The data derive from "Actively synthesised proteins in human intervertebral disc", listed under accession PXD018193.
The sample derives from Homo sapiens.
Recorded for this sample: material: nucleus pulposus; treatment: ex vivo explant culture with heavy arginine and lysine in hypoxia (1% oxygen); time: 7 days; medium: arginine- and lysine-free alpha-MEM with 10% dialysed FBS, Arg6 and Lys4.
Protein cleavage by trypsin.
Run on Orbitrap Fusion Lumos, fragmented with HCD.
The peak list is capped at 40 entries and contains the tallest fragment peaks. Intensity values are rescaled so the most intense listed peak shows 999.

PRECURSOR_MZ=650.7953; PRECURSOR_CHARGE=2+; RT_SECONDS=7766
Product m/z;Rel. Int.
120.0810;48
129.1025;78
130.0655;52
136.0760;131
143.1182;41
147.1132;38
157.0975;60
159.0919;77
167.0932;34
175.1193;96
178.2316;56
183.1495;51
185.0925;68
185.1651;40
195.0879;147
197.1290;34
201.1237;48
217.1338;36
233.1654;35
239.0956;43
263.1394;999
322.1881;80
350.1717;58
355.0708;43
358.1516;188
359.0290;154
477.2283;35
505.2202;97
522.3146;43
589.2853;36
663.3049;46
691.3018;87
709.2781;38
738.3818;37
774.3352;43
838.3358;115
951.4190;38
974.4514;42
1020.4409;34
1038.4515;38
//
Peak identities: y2 263.1394 | y3 350.1717 | b2 195.0879 | b3 358.1516 | b4 505.2202 | b5 691.3018 | b6 838.3358 | b7 951.4190 | b8 1038.4515 | b6-CH4SO 774.3352 | b8-CH4SO 974.4514 | b8-H2O 1020.4409 | a2 167.0932 | a4 477.2283 | a5 663.3049 | internal-SP-CO 157.0975 | internal-SP 185.0925 | internal-LS 201.1237 | immonium F 120.0810 | immonium Y 136.0760 | immonium W 159.0919
Peptide: GHYFWM[Oxidation]LSPF
Estimated probability: 0.98
Formula: C65H81N13O14S; Monoisotopic mass: 1299.5747 Da; Precursor error: +1.1 ppm; Share of listed intensity explained: 70%; Bonds covered: 7 of 9; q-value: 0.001; Measured neutral mass: 1299.576 Da; Termini: one end was not made by the enzyme